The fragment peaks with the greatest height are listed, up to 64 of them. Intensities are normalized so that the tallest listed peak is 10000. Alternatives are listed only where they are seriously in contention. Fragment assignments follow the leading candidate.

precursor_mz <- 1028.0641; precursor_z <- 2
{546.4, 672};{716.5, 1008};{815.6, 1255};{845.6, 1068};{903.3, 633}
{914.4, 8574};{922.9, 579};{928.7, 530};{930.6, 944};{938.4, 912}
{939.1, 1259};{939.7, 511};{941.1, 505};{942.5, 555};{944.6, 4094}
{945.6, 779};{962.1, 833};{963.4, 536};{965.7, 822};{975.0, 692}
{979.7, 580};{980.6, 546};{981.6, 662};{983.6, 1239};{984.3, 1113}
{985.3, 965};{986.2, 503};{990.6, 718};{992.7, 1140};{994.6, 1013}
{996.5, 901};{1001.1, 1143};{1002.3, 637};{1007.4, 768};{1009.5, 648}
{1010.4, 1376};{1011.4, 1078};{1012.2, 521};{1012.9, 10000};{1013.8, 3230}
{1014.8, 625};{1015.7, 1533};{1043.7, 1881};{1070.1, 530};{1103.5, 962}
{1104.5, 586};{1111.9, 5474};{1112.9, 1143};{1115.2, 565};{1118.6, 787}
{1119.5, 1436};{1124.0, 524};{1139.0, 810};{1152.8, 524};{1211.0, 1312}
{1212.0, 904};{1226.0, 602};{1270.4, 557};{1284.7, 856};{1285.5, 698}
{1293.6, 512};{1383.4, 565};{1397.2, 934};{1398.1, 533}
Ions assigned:
845.6,b7
914.4,y17(2+)
944.6,b8
945.6,b8 isotope
1012.9,y10
1013.8,y10 isotope
1015.7,a9
1043.7,b9
1111.9,y11
1112.9,y11 isotope
1211.0,y12
1212.0,y12 isotope
Best match: IDPWM[Oxidation]DAVVPGTVLATLLK (90%)
PTMs: oxidation on M5; Formula: C95H155N21O27S; Explained intensity: 50%; Cleavages seen: 4 of 18; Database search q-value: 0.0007; Neutral mass: 2054.114 Da; Stretches of unproven order: I1-D2, P3-A7, P10-K19

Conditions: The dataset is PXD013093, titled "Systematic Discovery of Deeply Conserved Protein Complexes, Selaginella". Organism(s): Selaginella moellendorffii. Digestion protease: trypsin. Spectrometer: Orbitrap Fusion Lumos. Fragment tolerance: 0.5 m/z.